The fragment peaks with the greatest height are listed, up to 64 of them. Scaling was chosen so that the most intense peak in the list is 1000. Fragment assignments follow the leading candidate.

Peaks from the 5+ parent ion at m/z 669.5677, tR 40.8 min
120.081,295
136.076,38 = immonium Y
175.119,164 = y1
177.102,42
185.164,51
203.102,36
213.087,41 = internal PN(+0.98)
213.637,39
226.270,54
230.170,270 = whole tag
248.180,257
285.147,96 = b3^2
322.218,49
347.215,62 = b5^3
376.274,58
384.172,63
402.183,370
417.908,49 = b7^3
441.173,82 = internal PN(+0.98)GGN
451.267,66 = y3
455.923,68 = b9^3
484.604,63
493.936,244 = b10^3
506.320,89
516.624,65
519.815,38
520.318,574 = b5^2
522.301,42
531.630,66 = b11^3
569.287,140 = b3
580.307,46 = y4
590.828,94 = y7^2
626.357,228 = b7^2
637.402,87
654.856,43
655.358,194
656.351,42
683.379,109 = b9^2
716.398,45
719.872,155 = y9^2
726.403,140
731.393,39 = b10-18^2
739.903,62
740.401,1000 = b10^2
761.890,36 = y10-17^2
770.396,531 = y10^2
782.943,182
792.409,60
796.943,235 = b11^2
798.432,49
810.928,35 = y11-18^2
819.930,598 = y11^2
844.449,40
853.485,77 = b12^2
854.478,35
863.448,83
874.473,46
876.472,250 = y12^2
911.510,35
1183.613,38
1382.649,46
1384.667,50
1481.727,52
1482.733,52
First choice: (+229.16)-SHDLK(+229.16)PN(+0.98)GGNILVTEENK(+229.16)EEYIR
Match confidence: 0.95
Molecular formula: C138[13C]12H242N35[15N]3O47; Precursor mass error: -0.2 ppm; Matched intensity: 64%; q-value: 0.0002; Source protein: E3 ubiquitin-protein ligase Itchy homolog (ITCH, Q96J02); Residues: 717-739; Taxon: Homo sapiens; Measured neutral mass: 3342.802 Da; Stretches of unproven order: S1-D3, L4-K5, P6-N7, N17-E19, Y21-I22

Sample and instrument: Source species: Homo sapiens. The sample: strain: SaOS-2; material: osteosarcoma cells; tmt mix: MST4 overexpression and empty vector control, three replicates each. Proteins were subjected to digestion with trypsin. The spectra come from Orbitrap Fusion, and fragmentation was by HCD.